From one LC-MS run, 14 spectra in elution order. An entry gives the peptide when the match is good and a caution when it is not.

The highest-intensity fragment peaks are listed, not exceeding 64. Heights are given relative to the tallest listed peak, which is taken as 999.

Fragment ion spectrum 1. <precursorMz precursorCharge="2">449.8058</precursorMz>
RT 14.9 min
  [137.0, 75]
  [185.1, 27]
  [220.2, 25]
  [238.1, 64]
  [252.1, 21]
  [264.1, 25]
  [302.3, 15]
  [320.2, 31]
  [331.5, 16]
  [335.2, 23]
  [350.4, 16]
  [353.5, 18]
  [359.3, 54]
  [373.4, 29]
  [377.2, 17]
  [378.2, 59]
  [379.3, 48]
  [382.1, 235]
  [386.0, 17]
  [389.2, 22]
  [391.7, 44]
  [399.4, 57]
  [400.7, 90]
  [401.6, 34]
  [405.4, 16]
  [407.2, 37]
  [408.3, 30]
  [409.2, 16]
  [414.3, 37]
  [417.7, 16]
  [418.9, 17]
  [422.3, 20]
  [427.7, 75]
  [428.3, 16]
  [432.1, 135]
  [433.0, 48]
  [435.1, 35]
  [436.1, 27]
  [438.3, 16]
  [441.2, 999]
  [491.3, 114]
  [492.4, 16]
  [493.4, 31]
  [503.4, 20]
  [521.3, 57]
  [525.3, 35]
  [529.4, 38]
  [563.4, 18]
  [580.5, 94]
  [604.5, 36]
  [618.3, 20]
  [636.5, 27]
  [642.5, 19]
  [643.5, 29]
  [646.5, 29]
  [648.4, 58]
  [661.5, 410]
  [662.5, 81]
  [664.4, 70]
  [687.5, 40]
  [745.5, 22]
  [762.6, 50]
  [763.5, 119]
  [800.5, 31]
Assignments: 378.2 (y3 +GR[Label:13C(6)15N(4)]K[Label:13C(6)15N(2)]), 491.3 (y4 +L), 661.5 (y6 +GI), 238.1 (b2 +TK[Label:13C(6)15N(2)]), 408.3 (b4 +GI), 521.3 (b5 +L), 220.2 (b2-H2O), 503.4 (b5-H2O), 493.4 (a5), 441.2 (parent-H2O++), 492.4 (y4 M+1), 662.5 (y6 M+1)
Peptide candidates:
1. TK[Label:13C(6)15N(2)]GILGR[Label:13C(6)15N(4)]K[Label:13C(6)15N(2)]	98%
Modified residues: a heavy SILAC label on K2, a heavy SILAC label on R7 and a heavy SILAC label on K8; Formula: C20[13C]18H73N5[15N]8O10; Monoisotopic mass: 897.5970 Da; Precursor mass error: +0.0 ppm; Intensity explained: 47%; Source protein: Large ribosomal subunit protein uL3 (rplC, A6QJ92); Species: Staphylococcus aureus

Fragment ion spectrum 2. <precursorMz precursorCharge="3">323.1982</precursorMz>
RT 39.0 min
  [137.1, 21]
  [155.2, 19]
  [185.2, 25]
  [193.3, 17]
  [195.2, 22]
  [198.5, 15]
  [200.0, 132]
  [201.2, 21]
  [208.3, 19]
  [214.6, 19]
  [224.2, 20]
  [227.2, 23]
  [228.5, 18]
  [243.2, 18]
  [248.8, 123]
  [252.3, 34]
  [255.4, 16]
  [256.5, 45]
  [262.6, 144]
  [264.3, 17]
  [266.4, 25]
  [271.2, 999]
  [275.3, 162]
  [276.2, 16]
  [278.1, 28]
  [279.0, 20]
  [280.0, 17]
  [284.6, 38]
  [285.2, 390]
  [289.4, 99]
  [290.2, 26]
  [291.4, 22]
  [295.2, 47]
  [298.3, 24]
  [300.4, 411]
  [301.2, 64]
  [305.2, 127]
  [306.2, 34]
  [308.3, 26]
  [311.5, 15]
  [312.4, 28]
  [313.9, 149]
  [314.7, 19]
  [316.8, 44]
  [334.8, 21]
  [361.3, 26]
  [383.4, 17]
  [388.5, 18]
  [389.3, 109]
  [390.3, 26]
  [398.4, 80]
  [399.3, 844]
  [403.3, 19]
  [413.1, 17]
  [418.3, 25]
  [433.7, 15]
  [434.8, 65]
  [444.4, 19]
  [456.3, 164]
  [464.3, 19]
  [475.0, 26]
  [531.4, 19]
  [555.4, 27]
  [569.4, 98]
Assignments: 185.2 (y1 +R[Label:13C(6)15N(4)]), 298.3 (y2 +I), 456.3 (y4 +AS), 569.4 (y5 +I), 285.2 (y5++), 200.0 (b4++), 399.3 (b4 or y7++)
Peptide candidates:
1. GLLDIASIR[Label:13C(6)15N(4)]	80%

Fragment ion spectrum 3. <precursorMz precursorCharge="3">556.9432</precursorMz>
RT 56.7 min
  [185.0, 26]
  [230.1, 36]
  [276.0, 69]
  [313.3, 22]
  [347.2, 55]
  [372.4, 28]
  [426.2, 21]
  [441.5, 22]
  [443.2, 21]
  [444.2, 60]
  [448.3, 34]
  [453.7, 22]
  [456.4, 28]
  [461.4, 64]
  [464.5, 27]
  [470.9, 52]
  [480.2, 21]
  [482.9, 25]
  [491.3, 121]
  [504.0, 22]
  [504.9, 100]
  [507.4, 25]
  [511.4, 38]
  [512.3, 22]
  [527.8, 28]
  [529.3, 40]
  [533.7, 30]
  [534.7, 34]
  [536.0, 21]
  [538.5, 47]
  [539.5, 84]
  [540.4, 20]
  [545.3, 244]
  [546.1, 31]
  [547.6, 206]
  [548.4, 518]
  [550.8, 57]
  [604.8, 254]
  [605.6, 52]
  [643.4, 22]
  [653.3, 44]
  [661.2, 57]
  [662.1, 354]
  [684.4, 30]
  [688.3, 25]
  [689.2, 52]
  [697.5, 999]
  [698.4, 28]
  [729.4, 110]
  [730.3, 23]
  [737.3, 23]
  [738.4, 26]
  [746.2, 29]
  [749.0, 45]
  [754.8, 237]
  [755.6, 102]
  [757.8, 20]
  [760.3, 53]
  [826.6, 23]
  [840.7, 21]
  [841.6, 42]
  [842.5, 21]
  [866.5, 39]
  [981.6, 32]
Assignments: 729.4 (y6), 448.3 (y7++ +R[Label:13C(6)15N(4)]), 504.9 (y8++ +L), 548.4 (y9++ +S), 604.8 (y10++ +I), 662.1 (y11++ +N), 697.5 (y12++ +A), 754.8 (y13++ +D), 276.0 (b2 +C[Carbamidomethyl]D), 347.2 (b3 +A), 661.2 (b6 +NIS), 470.9 (b8++ +LR[Label:13C(6)15N(4)]), 539.5 (y9-H2O++), 443.2 (b4-H2O), 730.3 (y6 M+1)
Peptide candidates:
1. C[Carbamidomethyl]DANISLR[Label:13C(6)15N(4)]PYGQEK[Label:13C(6)15N(2)]	99%
Modified residues: carbamidomethylation on C1, a heavy SILAC label on R8 and a heavy SILAC label on K14; Formula: C57[13C]12H111N15[15N]6O24S; Monoisotopic mass: 1667.8056 Da; Precursor mass error: +1.3 ppm; Intensity explained: 58%; Source protein: Aspartyl/glutamyl-tRNA(Asn/Gln) amidotransferase subunit B (gatB, A6QIC7); Species: Staphylococcus aureus

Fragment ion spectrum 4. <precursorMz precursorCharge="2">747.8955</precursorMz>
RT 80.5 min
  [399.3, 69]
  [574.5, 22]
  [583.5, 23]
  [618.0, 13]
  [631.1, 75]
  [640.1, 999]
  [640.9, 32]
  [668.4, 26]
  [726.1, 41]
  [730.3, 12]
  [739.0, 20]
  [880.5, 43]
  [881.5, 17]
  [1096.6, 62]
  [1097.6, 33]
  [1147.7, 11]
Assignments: 668.4 (y6), 583.5 (y10++), 640.1 (y11++ +L), 1096.6 (b10), 1147.7 (y10-H2O), 574.5 (y10-H2O++), 631.1 (y11-H2O++), 739.0 (parent-H2O++), 1097.6 (b10 M+1)
Peptide candidates:
1. TDLPSFR[Label:13C(6)15N(4)]PGDTLR[Label:13C(6)15N(4)]	90%
Modified residues: a heavy SILAC label on R7 and a heavy SILAC label on R13; Formula: C52[13C]12H103N11[15N]8O21; Monoisotopic mass: 1493.7741 Da; Precursor mass error: +1.5 ppm; Intensity explained: 85%; Source protein: Large ribosomal subunit protein bL19 (rplS, A6QGE1); Species: Staphylococcus aureus

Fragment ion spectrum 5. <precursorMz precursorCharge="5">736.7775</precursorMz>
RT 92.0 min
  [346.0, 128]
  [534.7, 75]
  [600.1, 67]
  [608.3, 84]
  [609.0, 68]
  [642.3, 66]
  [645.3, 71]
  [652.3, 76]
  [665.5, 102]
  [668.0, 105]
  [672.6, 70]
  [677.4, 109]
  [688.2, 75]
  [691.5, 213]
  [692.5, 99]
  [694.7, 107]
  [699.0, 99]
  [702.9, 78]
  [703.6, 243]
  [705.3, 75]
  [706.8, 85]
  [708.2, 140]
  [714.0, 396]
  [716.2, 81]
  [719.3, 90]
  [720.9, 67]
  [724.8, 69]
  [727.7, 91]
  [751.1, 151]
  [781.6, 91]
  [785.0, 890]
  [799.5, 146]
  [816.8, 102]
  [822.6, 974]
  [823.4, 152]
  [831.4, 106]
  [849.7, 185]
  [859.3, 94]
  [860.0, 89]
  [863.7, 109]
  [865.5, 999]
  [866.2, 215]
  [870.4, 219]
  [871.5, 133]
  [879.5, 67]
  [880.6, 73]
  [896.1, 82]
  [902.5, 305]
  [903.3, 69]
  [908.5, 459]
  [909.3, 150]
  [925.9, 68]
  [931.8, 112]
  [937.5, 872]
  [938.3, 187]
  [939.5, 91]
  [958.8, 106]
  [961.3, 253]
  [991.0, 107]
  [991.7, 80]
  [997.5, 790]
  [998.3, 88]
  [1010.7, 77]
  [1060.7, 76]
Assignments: 691.5 (y6), 863.7 (y8 +GD), 694.7 (y13++), 785.0 (y21+++), 822.6 (y22+++ +L), 865.5 (y23+++ +E), 908.5 (y24+++ +E), 652.3 (b7), 799.5 (b8 +F), 870.4 (b9 +A), 608.3 (b12++ +SEE), 902.5 (b25+++), 939.5 (b10-H2O), 997.5 (y18++ or b28+++), 692.5 (y6 M+1), 871.5 (b9 M+1)
Peptide candidates:
1. DGIHGATFASEELTEESESK[Label:13C(6)15N(2)]R[Label:13C(6)15N(4)]PSVQIGDPFVGK[Label:13C(6)15N(2)]K[Label:13C(6)15N(2)]	90%
Modified residues: a heavy SILAC label on K20, a heavy SILAC label on R21, a heavy SILAC label on K33 and a heavy SILAC label on K34; Formula: C134[13C]24H249N33[15N]10O56; Monoisotopic mass: 3678.8467 Da; Precursor mass error: +1.2 ppm; Intensity explained: 48%; Source protein: Phosphoribosylformylglycinamidine synthase subunit PurL (purL, A6QFS7); Species: Staphylococcus aureus

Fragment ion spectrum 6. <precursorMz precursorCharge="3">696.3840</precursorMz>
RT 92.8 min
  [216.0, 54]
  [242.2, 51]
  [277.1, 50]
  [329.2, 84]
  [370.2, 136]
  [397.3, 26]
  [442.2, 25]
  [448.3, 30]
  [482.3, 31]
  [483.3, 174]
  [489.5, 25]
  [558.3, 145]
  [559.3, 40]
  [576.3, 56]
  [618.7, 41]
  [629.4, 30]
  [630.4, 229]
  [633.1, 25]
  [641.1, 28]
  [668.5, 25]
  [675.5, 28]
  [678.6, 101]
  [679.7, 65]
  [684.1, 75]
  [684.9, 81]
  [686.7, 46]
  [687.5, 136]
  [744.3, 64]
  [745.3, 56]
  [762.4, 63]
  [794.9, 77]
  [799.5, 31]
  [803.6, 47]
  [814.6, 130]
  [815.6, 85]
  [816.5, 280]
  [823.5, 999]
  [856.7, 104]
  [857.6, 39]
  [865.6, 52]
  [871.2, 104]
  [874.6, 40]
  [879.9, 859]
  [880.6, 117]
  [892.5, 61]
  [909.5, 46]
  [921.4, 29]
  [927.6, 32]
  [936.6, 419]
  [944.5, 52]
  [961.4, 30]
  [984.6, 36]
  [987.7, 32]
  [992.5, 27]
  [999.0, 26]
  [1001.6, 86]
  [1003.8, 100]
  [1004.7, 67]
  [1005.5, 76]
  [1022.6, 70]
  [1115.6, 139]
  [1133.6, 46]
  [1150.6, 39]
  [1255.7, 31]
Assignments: 744.3 (y13++), 794.9 (y14++ +T), 823.5 (y15++ +G), 879.9 (y16++ +I), 936.6 (y17++ +I), 216.0 (b2 +TN), 329.2 (b3 +I), 442.2 (b4 +I), 799.5 (y7-H2O), 814.6 (y15-H2O++), 871.2 (y16-H2O++), 482.3 (b5-NH3)
Peptide candidates:
1. TNIIGTENVLQSAIHQNVK[Label:13C(6)15N(2)]	90%
Modified residues: a heavy SILAC label on K19; Formula: C83[13C]6H151N25[15N]2O30; Monoisotopic mass: 2086.1262 Da; Precursor mass error: +1.9 ppm; Intensity explained: 45%; Source protein: UDP-glucose 4-epimerase (capE, A0A0H3K6B9); Species: Staphylococcus aureus

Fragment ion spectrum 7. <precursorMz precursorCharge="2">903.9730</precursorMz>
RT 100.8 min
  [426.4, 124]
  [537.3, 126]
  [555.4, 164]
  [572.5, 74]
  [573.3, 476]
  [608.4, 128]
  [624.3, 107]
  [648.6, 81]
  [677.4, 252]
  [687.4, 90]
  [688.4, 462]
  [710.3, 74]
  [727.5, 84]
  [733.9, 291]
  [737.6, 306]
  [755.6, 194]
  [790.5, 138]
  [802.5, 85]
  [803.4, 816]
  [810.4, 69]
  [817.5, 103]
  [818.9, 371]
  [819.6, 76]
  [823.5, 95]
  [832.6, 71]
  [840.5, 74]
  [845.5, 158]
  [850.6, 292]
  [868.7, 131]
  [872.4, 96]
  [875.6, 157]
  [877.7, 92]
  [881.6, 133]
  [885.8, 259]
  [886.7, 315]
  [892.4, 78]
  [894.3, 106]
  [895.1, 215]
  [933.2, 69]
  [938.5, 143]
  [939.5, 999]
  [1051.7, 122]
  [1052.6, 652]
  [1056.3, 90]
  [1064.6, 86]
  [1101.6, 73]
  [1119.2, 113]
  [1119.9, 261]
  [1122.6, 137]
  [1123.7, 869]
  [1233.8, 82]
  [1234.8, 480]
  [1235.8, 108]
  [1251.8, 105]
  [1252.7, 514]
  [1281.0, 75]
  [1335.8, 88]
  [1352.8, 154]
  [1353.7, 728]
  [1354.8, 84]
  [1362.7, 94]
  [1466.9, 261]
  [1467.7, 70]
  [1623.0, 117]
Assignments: 573.3 (y4), 688.4 (y5 +D), 803.4 (y6 +D), 939.5 (y7 +K[Label:13C(6)15N(2)]), 1052.6 (y8 +I), 1123.7 (y9 +A), 1252.7 (y10 +E), 1353.7 (y11 +T), 677.4 (y11++), 1466.9 (y12 +L), 733.9 (y12++), 790.5 (y13++ +L), 818.9 (y14++ +G), 875.6 (y15++ +L), 755.6 (b8), 868.7 (b9 +I), 1234.8 (b12 +K[Label:13C(6)15N(2)]DD), 1362.7 (b13 +Q), 1623.0 (b15 +ME), 1335.8 (y11-H2O), 537.3 (b6-H2O), 850.6 (b9-H2O), 1101.6 (b11-H2O), 426.4 (a5), 727.5 (a8), 840.5 (a9), 555.4 (b6 or y4-H2O), 895.1 (parent-H2O++), 1235.8 (b12 M+1), 1354.8 (y11 M+1), 1467.7 (y12 M+1)
Peptide candidates:
1. GLGLLTEAIK[Label:13C(6)15N(2)]DDQMER[Label:13C(6)15N(4)]	99%
Modified residues: a heavy SILAC label on K10 and a heavy SILAC label on R16; Formula: C63[13C]12H129N15[15N]6O27S; Monoisotopic mass: 1805.9312 Da; Precursor mass error: +0.1 ppm; Intensity explained: 70%; Source protein: Amidophosphoribosyltransferase (purF, A0A0H3K814); Species: Staphylococcus aureus

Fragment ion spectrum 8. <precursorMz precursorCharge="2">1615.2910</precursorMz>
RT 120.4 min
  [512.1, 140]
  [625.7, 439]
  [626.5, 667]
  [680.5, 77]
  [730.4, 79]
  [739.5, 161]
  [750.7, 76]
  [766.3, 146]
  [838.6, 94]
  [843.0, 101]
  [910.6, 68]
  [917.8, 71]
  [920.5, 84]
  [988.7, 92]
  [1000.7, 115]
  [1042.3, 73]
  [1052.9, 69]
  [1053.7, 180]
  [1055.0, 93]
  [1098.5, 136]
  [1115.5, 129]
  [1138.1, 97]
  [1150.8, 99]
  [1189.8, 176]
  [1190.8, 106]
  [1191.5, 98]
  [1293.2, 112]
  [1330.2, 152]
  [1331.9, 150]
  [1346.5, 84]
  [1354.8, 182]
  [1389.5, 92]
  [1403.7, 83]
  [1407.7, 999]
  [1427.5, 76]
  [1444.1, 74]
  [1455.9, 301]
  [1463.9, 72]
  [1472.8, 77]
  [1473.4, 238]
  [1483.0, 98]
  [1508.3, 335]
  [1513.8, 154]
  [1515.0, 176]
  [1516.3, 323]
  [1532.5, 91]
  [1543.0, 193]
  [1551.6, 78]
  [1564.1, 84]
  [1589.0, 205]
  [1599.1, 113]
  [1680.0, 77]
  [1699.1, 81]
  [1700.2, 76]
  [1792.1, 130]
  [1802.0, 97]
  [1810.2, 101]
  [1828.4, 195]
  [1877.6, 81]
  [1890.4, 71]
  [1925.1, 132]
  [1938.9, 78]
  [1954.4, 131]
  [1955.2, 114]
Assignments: 626.5 (y6), 739.5 (y7 +I), 838.6 (y8 +V), 1483.0 (y13), 1699.1 (y15 +SE), 1955.2 (y17 +QQ), 1042.3 (y18++ +E), 1472.8 (y25++), 1516.3 (y26++ +S), 1403.7 (b12), 512.1 (y5-NH3), 1463.9 (y25-H2O++), 910.6 (b8-H2O), 1513.8 (b13-H2O), 1700.2 (y15 M+1)
Peptide candidates:
1. VVSMPNWNAFEQQSEEYK[Label:13C(6)15N(2)]ESVIPSSVTK[Label:13C(6)15N(2)]	90%
Modified residues: a heavy SILAC label on K18 and a heavy SILAC label on K28; Formula: C130[13C]12H217N31[15N]4O48S; Monoisotopic mass: 3228.5620 Da; Precursor mass error: +1.7 ppm; Intensity explained: 24%; Source protein: Transketolase (tkt, P66962); Species: Staphylococcus aureus

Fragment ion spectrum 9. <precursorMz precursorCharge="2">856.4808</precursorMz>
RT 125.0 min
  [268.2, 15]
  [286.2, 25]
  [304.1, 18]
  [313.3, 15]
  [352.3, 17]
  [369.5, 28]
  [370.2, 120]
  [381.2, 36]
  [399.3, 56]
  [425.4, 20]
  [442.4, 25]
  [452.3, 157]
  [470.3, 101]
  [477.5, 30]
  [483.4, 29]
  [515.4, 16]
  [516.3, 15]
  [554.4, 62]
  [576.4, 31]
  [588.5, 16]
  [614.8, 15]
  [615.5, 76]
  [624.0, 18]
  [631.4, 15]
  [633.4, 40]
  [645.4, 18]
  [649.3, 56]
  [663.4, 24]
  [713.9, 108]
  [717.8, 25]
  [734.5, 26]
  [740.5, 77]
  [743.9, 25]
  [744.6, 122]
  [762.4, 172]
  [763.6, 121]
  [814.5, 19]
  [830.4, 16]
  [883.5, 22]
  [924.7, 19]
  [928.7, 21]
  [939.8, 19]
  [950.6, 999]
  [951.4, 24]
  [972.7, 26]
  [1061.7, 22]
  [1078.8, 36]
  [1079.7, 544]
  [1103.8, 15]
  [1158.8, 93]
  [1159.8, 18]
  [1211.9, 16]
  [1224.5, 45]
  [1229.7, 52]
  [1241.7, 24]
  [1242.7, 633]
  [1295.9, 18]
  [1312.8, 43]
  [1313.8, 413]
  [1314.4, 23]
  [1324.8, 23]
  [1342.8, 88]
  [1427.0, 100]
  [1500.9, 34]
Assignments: 313.3 (y3 +TGK[Label:13C(6)15N(2)]), 370.2 (y4 +G), 483.4 (y5 +I), 554.4 (y6 +A), 740.5 (y7 +W), 950.6 (y9 +PI), 1079.7 (y10 +E), 1242.7 (y11 +Y), 1313.8 (y12 +A), 1427.0 (y13 +I), 713.9 (y13++), 286.2 (b3 +SVV), 399.3 (b4 +I), 470.3 (b5 +A), 633.4 (b6 +Y), 762.4 (b7 +E), 972.7 (b9 +PI), 1158.8 (b10 +W), 1229.7 (b11 +A), 1342.8 (b12 +I), 1500.9 (b14 +GT), 1061.7 (y10-H2O), 268.2 (b3-H2O), 381.2 (b4-H2O), 452.3 (b5-H2O), 615.5 (b6-H2O), 744.6 (b7-H2O), 1324.8 (b12-H2O), 442.4 (a5), 734.5 (a7), 1159.8 (b10 M+1)
Peptide candidates:
1. SVVIAYEPIWAIGTGK[Label:13C(6)15N(2)]	99%
Modified residues: a heavy SILAC label on K16; Formula: C75[13C]6H126N16[15N]2O22; Monoisotopic mass: 1710.9436 Da; Precursor mass error: +2.0 ppm; Intensity explained: 83%; Source protein: Triosephosphate isomerase (tpiA, A6QF83); Species: Staphylococcus aureus

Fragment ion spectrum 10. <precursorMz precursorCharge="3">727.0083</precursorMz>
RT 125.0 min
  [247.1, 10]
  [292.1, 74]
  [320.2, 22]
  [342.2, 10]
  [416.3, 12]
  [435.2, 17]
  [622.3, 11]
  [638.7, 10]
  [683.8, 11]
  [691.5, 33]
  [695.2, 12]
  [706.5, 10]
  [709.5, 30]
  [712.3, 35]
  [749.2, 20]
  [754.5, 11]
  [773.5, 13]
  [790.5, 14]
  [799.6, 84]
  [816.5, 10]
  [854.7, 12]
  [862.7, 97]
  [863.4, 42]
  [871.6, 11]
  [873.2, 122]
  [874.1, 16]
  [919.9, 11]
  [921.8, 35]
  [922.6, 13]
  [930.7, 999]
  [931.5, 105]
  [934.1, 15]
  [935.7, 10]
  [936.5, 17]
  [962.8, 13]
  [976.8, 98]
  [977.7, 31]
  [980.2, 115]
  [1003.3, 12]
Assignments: 862.7 (y7), 691.5 (y11++), 799.6 (y13++ +TD), 873.2 (y14++ +F), 930.7 (y15++ +D), 980.2 (y16++ +V), 320.2 (b2 +[Carbamidomethyl]-YV), 292.1 (a2)
Peptide candidates:
1. [Carbamidomethyl]-YVDFTDYEQVEKEITDK	35%

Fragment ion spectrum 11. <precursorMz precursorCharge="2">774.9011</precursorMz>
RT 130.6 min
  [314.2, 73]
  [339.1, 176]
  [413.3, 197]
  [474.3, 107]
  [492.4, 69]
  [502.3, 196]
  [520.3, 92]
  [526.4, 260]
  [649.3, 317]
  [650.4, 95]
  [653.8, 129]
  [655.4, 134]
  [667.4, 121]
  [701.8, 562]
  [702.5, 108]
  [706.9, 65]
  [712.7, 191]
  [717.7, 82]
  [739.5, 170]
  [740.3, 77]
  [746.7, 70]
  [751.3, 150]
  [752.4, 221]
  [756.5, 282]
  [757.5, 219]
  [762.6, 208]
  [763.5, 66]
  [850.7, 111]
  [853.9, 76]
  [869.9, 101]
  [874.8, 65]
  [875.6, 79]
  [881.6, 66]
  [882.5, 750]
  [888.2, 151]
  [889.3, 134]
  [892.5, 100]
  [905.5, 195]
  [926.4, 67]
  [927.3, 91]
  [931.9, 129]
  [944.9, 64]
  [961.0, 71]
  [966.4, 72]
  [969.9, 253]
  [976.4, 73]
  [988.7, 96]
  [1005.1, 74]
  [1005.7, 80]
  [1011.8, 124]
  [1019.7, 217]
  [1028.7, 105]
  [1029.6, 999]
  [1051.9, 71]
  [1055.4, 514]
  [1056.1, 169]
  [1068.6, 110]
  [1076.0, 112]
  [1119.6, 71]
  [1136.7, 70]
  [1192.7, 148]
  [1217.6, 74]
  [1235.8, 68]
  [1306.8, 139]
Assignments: 314.2 (y2 +ER[Label:13C(6)15N(4)]), 413.3 (y3 +V), 526.4 (y4 +L), 655.4 (y5 +E), 882.5 (y7 +IN), 1029.6 (y8 +F), 1192.7 (y9 +Y), 1306.8 (y10 +N), 520.3 (b4), 667.4 (b5 +F), 1136.7 (b9), 1235.8 (b10 +V), 339.1 (b3-H2O), 502.3 (b4-H2O), 649.3 (b5-H2O), 1119.6 (b9-NH3), 1217.6 (b10-H2O), 492.4 (a4)
Peptide candidates:
1. ELNYFINELVER[Label:13C(6)15N(4)]	99%
Modified residues: a heavy SILAC label on R12; Formula: C64[13C]6H107N13[15N]4O22; Monoisotopic mass: 1547.7859 Da; Precursor mass error: +1.1 ppm; Intensity explained: 38%; Source protein: Oxidoreductase (NWMN_0657, A0A0H3K7H1); Species: Staphylococcus aureus

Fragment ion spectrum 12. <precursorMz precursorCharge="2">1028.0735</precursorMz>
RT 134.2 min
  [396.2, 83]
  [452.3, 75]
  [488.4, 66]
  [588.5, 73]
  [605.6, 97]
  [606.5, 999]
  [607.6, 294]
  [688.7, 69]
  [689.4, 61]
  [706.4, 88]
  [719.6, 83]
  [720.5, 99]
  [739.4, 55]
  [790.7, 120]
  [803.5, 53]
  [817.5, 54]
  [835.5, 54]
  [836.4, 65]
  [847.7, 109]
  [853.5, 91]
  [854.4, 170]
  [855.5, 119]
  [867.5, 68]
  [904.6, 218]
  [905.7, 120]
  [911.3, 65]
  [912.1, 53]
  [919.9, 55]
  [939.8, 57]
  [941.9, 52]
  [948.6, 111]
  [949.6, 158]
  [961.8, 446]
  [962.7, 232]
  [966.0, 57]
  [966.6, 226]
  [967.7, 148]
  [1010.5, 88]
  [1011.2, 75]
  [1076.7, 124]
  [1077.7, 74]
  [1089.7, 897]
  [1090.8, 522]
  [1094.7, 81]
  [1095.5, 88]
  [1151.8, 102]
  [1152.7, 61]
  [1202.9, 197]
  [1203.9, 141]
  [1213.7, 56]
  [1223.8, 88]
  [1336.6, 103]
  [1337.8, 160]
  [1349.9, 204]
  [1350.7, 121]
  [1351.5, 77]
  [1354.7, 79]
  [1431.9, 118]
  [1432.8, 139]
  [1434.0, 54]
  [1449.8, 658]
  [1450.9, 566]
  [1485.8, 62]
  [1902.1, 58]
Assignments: 606.5 (y5), 719.6 (y6 +I), 790.7 (y7 +A), 847.7 (y8 +G), 904.6 (y9 +G), 961.8 (y10 +G), 1089.7 (y12 +GA), 1202.9 (y13 +I), 1349.9 (y14 +F), 706.4 (b6), 853.5 (b7 +F), 966.6 (b8 +I), 1094.7 (b10 +GA), 1151.8 (b11 +G), 1449.8 (b15), 588.5 (y5-H2O), 835.5 (b7-H2O), 836.4 (b7-NH3), 948.6 (b8-H2O), 949.6 (b8-NH3), 1076.7 (b10-H2O), 1431.9 (b15-H2O), 1432.8 (b15-NH3), 607.6 (y5 M+1), 905.7 (y9 M+1), 962.7 (y10 M+1), 967.7 (b8 M+1), 1090.8 (y12 M+1), 1152.7 (b11 M+1), 1203.9 (y13 M+1), 1350.7 (y14 M+1), 1434.0 (b15-NH3 M+1), 1450.9 (b15 M+1)
Peptide candidates:
1. QVTDYVFIGAGGGAIPLLQK[Label:13C(6)15N(2)]	99%
Modified residues: a heavy SILAC label on K20; Formula: C89[13C]6H151N21[15N]2O27; Monoisotopic mass: 2054.1292 Da; Precursor mass error: +1.6 ppm; Intensity explained: 76%; Source protein: Probable malate:quinone oxidoreductase 2 (mqo2, P65424); Species: Staphylococcus aureus

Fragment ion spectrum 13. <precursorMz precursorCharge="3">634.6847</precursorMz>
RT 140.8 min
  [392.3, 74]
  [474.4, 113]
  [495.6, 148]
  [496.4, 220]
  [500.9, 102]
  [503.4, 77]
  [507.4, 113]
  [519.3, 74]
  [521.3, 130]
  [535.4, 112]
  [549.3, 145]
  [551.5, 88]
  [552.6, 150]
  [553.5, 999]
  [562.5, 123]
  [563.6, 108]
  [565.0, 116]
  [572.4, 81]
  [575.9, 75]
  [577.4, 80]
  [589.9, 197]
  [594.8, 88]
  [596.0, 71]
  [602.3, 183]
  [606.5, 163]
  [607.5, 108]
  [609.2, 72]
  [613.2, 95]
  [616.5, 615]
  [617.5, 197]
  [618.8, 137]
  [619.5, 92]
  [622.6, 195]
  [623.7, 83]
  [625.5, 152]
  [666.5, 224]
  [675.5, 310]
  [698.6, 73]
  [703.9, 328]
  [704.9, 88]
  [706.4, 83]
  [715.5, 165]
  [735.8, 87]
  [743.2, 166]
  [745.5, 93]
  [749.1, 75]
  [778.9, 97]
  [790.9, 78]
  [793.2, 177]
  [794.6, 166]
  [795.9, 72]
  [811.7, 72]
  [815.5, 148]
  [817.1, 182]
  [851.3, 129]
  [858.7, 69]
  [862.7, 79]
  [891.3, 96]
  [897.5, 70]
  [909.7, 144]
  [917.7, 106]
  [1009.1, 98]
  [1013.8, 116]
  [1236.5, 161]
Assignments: 496.4 (y4), 553.5 (y5 +G), 666.5 (y6 +I), 794.6 (y7 +Q), 909.7 (y8 +D), 793.2 (y15++), 675.5 (b13++), 703.9 (b14++ +G), 535.4 (y5-H2O)
Peptide candidates:
1. FGLVAFASSLDQIGPLTR[Label:13C(6)15N(4)]	90%
Modified residues: a heavy SILAC label on R18; Formula: C81[13C]6H138N18[15N]4O25; Monoisotopic mass: 1901.0286 Da; Precursor mass error: +1.9 ppm; Intensity explained: 29%; Source protein: Glutamyl-tRNA(Gln) amidotransferase subunit A (gatA, A6QIC8); Species: Staphylococcus aureus

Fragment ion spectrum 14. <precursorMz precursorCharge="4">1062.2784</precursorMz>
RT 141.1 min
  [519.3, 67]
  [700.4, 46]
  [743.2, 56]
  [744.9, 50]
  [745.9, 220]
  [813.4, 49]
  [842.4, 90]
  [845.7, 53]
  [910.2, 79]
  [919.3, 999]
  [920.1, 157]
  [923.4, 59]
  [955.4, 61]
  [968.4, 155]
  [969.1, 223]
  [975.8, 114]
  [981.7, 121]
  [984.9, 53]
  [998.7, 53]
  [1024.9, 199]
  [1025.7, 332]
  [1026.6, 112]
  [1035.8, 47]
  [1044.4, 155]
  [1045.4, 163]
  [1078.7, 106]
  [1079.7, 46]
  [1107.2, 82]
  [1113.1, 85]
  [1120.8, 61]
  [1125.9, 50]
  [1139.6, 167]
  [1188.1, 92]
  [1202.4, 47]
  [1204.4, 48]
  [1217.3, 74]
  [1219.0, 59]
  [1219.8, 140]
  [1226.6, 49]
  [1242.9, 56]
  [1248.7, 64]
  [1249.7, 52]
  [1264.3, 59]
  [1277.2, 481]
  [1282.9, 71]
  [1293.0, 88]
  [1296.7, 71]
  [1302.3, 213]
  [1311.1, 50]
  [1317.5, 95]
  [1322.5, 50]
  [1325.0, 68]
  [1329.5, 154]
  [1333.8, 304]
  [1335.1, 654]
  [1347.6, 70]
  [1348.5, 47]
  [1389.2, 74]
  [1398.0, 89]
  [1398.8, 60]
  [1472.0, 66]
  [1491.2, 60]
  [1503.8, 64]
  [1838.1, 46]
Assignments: 842.4 (y16++), 1044.4 (y19++ +MC[Carbamidomethyl]I), 1125.9 (y20++ +Y), 1838.1 (b16), 919.3 (b16++), 1317.5 (b23++), 1188.1 (b32+++), 1139.6 (b10-NH3), 1335.1 (y36+++ or b36+++)
Peptide candidates:
1. ELHGSEYQVIPDRIEAGTYMC[Carbamidomethyl]IAAAC[Carbamidomethyl]GENVILNNIVPK via the M+1 peak	45%

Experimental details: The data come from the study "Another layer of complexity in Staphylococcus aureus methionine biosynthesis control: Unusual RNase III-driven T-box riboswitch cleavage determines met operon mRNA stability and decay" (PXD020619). The sample originates from Staphylococcus aureus subsp. aureus str. Newman. Digestion enzyme: trypsin. For these spectra the fragmentation method was CID. Fragment masses are of low resolution, good to about 0.5 m/z.